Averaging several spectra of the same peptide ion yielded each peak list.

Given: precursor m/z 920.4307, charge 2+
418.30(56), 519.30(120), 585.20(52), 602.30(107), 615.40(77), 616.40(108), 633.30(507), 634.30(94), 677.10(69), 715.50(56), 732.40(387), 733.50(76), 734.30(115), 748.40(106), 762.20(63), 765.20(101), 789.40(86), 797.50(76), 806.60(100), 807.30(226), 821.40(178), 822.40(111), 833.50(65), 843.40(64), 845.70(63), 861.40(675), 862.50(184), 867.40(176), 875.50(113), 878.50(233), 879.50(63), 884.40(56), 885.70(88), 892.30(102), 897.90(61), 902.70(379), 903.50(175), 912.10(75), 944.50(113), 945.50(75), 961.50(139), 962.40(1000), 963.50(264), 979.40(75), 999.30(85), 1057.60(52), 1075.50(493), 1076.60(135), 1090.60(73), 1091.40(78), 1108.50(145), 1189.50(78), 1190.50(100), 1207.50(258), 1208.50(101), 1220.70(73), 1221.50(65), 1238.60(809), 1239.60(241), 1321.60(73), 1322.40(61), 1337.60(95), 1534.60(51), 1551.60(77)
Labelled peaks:
418.30 y3 +ENR
519.30 y4 +T
633.30 y5 +N
732.40 y6 +V
861.40 y7 +E
962.40 y8 +T
1075.50 y9 +I
1238.60 y10 +Y
1337.60 y11 +V
806.60 y13^2 +NC[Carbamidomethyl]
602.30 b5
765.20 b6 +Y
878.50 b7 +I
979.40 b8 +T
1108.50 b9 +E
1207.50 b10 +V
1321.60 b11 +N
1551.60 b13 +TE
615.40 y5-H2O
843.40 y7-H2O
944.50 y8-H2O
1057.60 y9-H2O
1220.70 y10-H2O
797.50 y13-H2O^2
585.20 b5-NH3
748.40 b6-NH3
961.50 b8-H2O
1090.60 b9-H2O
1091.40 b9-NH3
1189.50 b10-H2O
1190.50 b10-NH3
1534.60 b13-NH3
634.30 y5 iso1
733.50 y6 iso1
862.50 y7 iso1
879.50 b7 iso1
963.50 y8 iso1
1076.60 y9 iso1
1208.50 b10 iso1
1239.60 y10 iso1
1322.40 b11 iso1
Hits:
* VENC[Carbamidomethyl]VYITEVNTENR | 99%
Chemical formula: C76H122N22O29S | Intensity explained: 75% | Bond coverage: 11 of 14 | Source protein: Uncharacterized peptidase C22G7.01c (SPAC22G7.01c, Q09795) | Position in protein: 519-533 | Order taken from the database: V1-E2, N3-C4, N14-R15

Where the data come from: Organism of origin: Schizosaccharomyces pombe. Fragmentation | CID. Expect fragment mass errors of up to 0.5 m/z.